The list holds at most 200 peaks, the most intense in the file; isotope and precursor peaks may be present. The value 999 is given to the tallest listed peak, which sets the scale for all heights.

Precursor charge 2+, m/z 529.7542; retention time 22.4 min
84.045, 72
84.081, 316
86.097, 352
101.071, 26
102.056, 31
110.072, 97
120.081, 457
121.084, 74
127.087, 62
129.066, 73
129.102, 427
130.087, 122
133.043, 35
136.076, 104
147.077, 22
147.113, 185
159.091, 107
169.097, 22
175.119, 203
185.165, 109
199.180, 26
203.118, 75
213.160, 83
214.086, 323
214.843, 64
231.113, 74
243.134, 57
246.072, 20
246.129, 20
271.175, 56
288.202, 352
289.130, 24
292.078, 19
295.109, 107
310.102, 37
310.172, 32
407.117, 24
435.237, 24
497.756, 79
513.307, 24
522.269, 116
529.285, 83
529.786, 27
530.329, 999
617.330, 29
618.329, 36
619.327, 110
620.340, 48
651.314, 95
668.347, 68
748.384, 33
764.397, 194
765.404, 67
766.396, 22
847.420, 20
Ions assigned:
- y1, 147.113
- y3, 435.237
- y4, 522.269
- y5, 651.314
- y6, 764.397
- b2, 295.109
- y1-H2O, 129.102
- y1-NH3, 130.087
- b2-CH4SO, 231.113
- prec-CH4SO²⁺, 497.756
- Imm-E-H2O, 84.045
- Imm-K-NH3, 84.081
- Imm-L/I, 86.097
- Imm-E, 102.056
- Imm-F, 120.081
- Imm-C(cam), 133.043
- Imm-F iso1, 121.084
- y6 iso1, 765.404
Candidates, best first: {"FM[Oxidation]LESC[Carbamidomethyl]KK": 0.99}
Mods: oxidation on M2 and carbamidomethylation on C6; Formula: C45H75N11O14S2; Calculated monoisotopic mass: 1057.4936 Da; Precursor mass error: +0.2 ppm; Stretches of unproven order: F1-M2, C6-K7

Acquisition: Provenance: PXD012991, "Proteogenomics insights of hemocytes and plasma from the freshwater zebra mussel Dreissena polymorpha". Species of origin: Dreissena polymorpha. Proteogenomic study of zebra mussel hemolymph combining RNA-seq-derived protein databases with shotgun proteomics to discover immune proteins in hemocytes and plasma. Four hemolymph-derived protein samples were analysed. Peptides were produced with trypsin as the protease. What were the spectra measured on? Q Exactive.